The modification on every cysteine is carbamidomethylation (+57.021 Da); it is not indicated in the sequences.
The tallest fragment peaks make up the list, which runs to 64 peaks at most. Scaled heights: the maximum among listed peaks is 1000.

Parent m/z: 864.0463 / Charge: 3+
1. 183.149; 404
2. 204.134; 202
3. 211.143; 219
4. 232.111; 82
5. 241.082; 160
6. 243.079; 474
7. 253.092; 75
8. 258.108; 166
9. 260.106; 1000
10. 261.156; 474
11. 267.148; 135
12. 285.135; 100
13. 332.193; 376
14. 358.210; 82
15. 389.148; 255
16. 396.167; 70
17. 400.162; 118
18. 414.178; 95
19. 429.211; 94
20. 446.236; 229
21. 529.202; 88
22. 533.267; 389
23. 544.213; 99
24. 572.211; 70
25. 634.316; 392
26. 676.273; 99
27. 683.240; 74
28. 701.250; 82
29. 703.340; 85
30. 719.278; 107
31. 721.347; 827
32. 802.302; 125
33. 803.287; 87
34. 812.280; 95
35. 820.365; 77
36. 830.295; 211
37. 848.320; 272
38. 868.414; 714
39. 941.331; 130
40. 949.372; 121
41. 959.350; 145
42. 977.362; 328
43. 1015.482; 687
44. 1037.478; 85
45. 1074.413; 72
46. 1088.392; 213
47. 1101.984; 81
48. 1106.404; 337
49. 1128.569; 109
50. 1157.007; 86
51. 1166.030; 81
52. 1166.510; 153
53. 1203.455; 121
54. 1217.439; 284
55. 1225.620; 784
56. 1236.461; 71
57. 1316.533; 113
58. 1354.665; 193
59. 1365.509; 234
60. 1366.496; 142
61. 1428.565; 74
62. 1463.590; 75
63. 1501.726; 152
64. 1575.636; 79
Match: MQEEGDFDHFEPIFFSTSNAGGK
Match probability: 0.99
Mods: none | Theoretical neutral mass: 2589.1118 Da | Precursor mass error: +2.0 ppm | Matched intensity: 69% | Bonds covered: 16 of 22 | Protein: Aspartate-semialdehyde dehydrogenase (asd, Q1LKH8) | Taxon: Cupriavidus metallidurans | Order not fixed by the main ion series: E4-H9, G22-K23
Fragment assignments:
1. 183.149; 404 internal PI-CO
2. 204.134; 202 y2
3. 211.143; 219 internal PI
4. 232.111; 82 a2
5. 241.082; 160 ?
6. 243.079; 474 b2-NH3
7. 253.092; 75 internal DH
8. 258.108; 166 internal QE
9. 260.106; 1000 b2
10. 261.156; 474 y3
11. 267.148; 135 ?
12. 285.135; 100 internal HF
13. 332.193; 376 y4
14. 358.210; 82 internal PIF
15. 389.148; 255 b3
16. 396.167; 70 internal HFE-H2O
17. 400.162; 118 internal FDH
18. 414.178; 95 internal HFE
19. 429.211; 94 y5-NH3
20. 446.236; 229 y5
21. 529.202; 88 internal DHFE
22. 533.267; 389 y6
23. 544.213; 99 ?
24. 572.211; 70 ?
25. 634.316; 392 y7
26. 676.273; 99 ?
27. 683.240; 74 ?
28. 701.250; 82 ?
29. 703.340; 85 y8-H2O
30. 719.278; 107 ?
31. 721.347; 827 y8
32. 802.302; 125 ?
33. 803.287; 87 ?
34. 812.280; 95 ?
35. 820.365; 77 y22 3+
36. 830.295; 211 ?
37. 848.320; 272 ?
38. 868.414; 714 y9
39. 941.331; 130 ?
40. 949.372; 121 ?
41. 959.350; 145 ?
42. 977.362; 328 ?
43. 1015.482; 687 y10
44. 1037.478; 85 ?
45. 1074.413; 72 ?
46. 1088.392; 213 ?
47. 1101.984; 81 ?
48. 1106.404; 337 ?
49. 1128.569; 109 y11
50. 1157.007; 86 y21-H2O 2+
51. 1166.030; 81 ?
52. 1166.510; 153 ?
53. 1203.455; 121 ?
54. 1217.439; 284 ?
55. 1225.620; 784 y12
56. 1236.461; 71 b10
57. 1316.533; 113 ?
58. 1354.665; 193 y13
59. 1365.509; 234 b11
60. 1366.496; 142 ?
61. 1428.565; 74 ?
62. 1463.590; 75 ?
63. 1501.726; 152 y14
64. 1575.636; 79 b13

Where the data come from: The sample was prepared from Cupriavidus metallidurans CH34. Sample conditions: medium: Tris-buffered mineral salt medium with sodium gluconate. Protease used: trypsin. The measurements used Orbitrap Exploris 480 as the mass spectrometer and HCD for fragmentation.